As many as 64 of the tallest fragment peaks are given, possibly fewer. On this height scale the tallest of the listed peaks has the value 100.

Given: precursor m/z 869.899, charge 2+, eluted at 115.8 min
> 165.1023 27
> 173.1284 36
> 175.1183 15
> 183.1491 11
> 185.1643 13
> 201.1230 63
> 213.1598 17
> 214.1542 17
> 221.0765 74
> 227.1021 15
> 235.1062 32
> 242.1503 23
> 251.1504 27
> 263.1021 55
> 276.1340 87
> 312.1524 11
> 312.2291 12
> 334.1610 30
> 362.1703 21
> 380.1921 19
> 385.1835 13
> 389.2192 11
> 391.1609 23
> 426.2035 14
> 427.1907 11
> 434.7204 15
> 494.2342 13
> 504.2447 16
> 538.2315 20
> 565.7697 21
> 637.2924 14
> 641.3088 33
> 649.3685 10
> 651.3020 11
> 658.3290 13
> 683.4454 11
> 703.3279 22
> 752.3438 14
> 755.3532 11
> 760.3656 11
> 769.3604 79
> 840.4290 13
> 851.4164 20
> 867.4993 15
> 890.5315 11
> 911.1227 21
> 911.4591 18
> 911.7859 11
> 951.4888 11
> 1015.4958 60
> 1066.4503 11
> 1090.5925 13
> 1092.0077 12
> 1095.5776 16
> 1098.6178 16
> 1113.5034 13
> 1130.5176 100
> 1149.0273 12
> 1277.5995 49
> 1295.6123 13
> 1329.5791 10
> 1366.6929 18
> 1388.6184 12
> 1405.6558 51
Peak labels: int LS-CO (173.1284) | int LS (201.1230) | int QL-CO (214.1542) | y2 (221.0765) | int FD-CO (235.1062) | int QL (242.1503) | b2 (251.1504) | int FD (263.1021) | int FQ (276.1340) | y3 (334.1610) | int VFD (362.1703) | b3 (380.1921) | int FQL (389.2192) | int ENF (391.1609) | b7-NH3(2+) (426.2035) | b7(2+) (434.7204) | b4 (494.2342) | int DFQL (504.2447) | int FDFQ (538.2315) | b9(2+) (565.7697) | b5 (641.3088) | b11(2+) (703.3279) | b6-NH3 (752.3438) | b6 (769.3604) | b7-NH3 (851.4164) | b8 (1015.4958) | b9-NH3 (1113.5034) | b9 (1130.5176) | b10 (1277.5995) | b11-NH3 (1388.6184) | b11 (1405.6558)
Peptide: IHENFQVFDFQLSD
Certainty: very high
Modified residues: none
Theoretical neutral mass: 1737.7999 Da
Bonds covered: 11 of 13
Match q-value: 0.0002
Source protein: Aldose reductase-related protein 2 (AKR1B8, O08782)
Location: 270-283
Protein's organism: Cricetulus griseus
Observed mass: 1737.783 Da
Peptide ends: one end was not made by the enzyme
Order not fixed by the main ion series: I1-H2, S13-D14

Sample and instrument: Organism(s): Cricetulus griseus. Sample details: strain: CHO-K1 (monoclonal antibody producing); material: cells; medium: SFM-II; treatment: 37 °C (no shift). Cleavage enzyme: trypsin. MS2 spectra: HCD, acquired on Orbitrap Eclipse.